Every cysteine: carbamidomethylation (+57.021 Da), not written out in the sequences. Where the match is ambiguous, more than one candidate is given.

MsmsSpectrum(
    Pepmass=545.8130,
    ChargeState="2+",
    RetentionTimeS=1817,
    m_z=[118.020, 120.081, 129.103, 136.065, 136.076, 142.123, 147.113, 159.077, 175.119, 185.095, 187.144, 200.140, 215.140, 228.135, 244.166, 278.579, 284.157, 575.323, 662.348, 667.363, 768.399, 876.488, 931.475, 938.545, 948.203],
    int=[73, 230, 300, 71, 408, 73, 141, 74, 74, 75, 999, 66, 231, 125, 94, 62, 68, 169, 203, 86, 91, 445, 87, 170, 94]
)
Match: TITISPFSPK
Posterior probability: 99%
Next best: -
Modifications: none
Chemical formula: C51H83N11O15
Monoisotopic mass: 1089.6070 Da
Matched intensity: 62%
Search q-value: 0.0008
Neutral mass: 1089.611 Da
Ions assigned: 120.08 is Imm-F; 129.10 is y1-H2O; 147.11 is y1; 187.14 is a2; 215.14 is b2; 244.17 is y2; 575.32 is y5; 662.35 is y6; 876.49 is y8

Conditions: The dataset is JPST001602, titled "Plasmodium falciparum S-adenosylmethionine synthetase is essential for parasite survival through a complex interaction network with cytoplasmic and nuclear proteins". Conditions of this sample: organism: Plasmodium falciparum; strain: NF54; extract: streptavidin pull-down of biotinylated proteins; method: nanoLC-MS/MS Orbitrap Exploris 480 DDA positive mode. The proteins underwent trypsin digestion. The technique used to fragment the peptides was HCD.